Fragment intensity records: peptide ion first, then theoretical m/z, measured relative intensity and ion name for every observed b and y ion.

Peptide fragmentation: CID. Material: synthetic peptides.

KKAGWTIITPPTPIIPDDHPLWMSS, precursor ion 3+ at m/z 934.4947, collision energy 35
324.122 : 20 "y3" / 500.303 : 20 "b9++" / 510.202 : 20 "y4" / 548.829 : 20 "b10++" /
571.335 : 20 "b5" / 592.756 : 80 "y10++" / 597.356 : 40 "b11++" / 647.880 : 180 "b12++" /
649.298 : 40 "y11++" / 672.383 : 30 "b6" / 696.406 : 50 "b13++" / 720.339 : 120 "y6" /
752.948 : 270 "b14++" / 754.366 : 160 "y13++" / 785.467 : 60 "b7" / 804.890 : 20 "y14++" /
809.490 : 999 "b15++" / 853.416 : 40 "y15++" / 857.397 : 50 "y7" / 858.016 : 30 "b16++" /
898.551 : 160 "b8" / 901.943 : 839 "y16++" / 915.530 : 80 "b17++" / 952.467 : 50 "y17++" /
972.424 : 80 "y8" / 999.599 : 470 "b9" / 1041.573 : 140 "b19++" / 1065.551 : 20 "y19++" /
1087.451 : 30 "y9" / 1090.099 : 10 "b20++" / 1096.651 : 20 "b10" / 1146.641 : 140 "b21++" /
1184.504 : 769 "y10" / 1193.704 : 20 "b11" / 1239.681 : 150 "b22++" / 1294.752 : 190 "b12" /
1297.588 : 130 "y11" / 1305.201 : 100 "b23++" / 1410.672 : 20 "y12" / 1504.889 : 10 "b14" /
1507.725 : 120 "y13" / 1617.973 : 30 "b15" / 1705.825 : 20 "y15" / 1802.878 : 10 "y16"

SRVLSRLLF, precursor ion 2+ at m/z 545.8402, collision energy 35
166.086 : 138 "y1" / 228.650 : 34 "b4++" / 244.140 : 276 "b2" / 279.170 : 172 "y2" /
343.209 : 103 "b3" / 350.217 : 930 "b6++" / 406.759 : 620 "b7++" / 456.293 : 207 "b4" /
463.301 : 896 "b8++" / 502.324 : 138 "y8++" / 635.388 : 413 "y5" / 748.472 : 586 "y6" /
847.540 : 999 "y7" / 925.594 : 103 "b8"

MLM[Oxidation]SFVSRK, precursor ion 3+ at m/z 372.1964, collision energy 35
147.113 : 10 "y1" / 245.132 : 110 "b2" / 362.211 : 230 "y6++" / 390.246 : 130 "y3" /
392.167 : 10 "b3" / 435.729 : 649 "y7++" / 479.199 : 50 "b4" / 484.738 : 20 "b8++" /
489.314 : 70 "y4" / 492.271 : 999 "y8++" / 626.268 : 20 "b5" / 723.415 : 20 "y6"

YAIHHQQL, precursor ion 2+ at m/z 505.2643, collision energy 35
235.108 : 140 "b2" / 243.129 : 70 "b4++" / 260.160 : 50 "y2" / 331.672 : 20 "y5++" /
348.192 : 40 "b3" / 375.688 : 60 "b6++" / 388.214 : 20 "y6++" / 388.219 : 290 "y3" /
423.733 : 90 "y7++" / 439.717 : 999 "b7++" / 485.251 : 90 "b4" / 525.278 : 130 "y4" /
622.310 : 200 "b5" / 662.337 : 250 "y5" / 750.368 : 220 "b6" / 775.421 : 150 "y6" /
846.458 : 20 "y7" / 878.427 : 20 "b7"

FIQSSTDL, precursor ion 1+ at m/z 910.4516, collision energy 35
261.160 : 60 "b2" / 348.177 : 40 "y3" / 389.218 : 250 "b3" / 435.209 : 60 "y4" /
476.250 : 220 "b4" / 522.241 : 60 "y5" / 563.282 : 160 "b5" / 650.299 : 749 "y6" /
664.330 : 170 "b6" / 763.383 : 60 "y7" / 779.357 : 999 "b7"

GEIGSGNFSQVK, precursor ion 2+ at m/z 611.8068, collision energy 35
187.071 : 30 "b2" / 246.181 : 40 "y2" / 300.155 : 80 "b3" / 357.177 : 60 "b4" /
374.240 : 40 "y3" / 444.209 : 70 "b5" / 461.272 : 160 "y4" / 462.233 : 50 "y9++" /
501.230 : 30 "b6" / 518.775 : 999 "y10++" / 722.383 : 70 "y6" / 762.342 : 70 "b8" /
779.405 : 240 "y7" / 849.374 : 30 "b9" / 866.437 : 210 "y8" / 923.458 : 619 "y9" /
977.432 : 70 "b10" / 1036.542 : 60 "y10" / 1076.501 : 120 "b11"

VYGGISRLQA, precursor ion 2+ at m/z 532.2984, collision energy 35
218.114 : 40 "y2" / 263.139 : 210 "b2" / 320.160 : 40 "b3" / 331.198 : 40 "y3" /
377.182 : 50 "b4" / 401.233 : 40 "y8++" / 423.745 : 20 "b8++" / 482.764 : 120 "y9++" /
487.775 : 999 "b9++" / 490.266 : 280 "b5" / 574.331 : 370 "y5" / 577.298 : 20 "b6" /
687.415 : 40 "y6" / 733.399 : 100 "b7" / 744.436 : 70 "y7" / 801.458 : 699 "y8" /
846.483 : 160 "b8" / 964.521 : 30 "y9"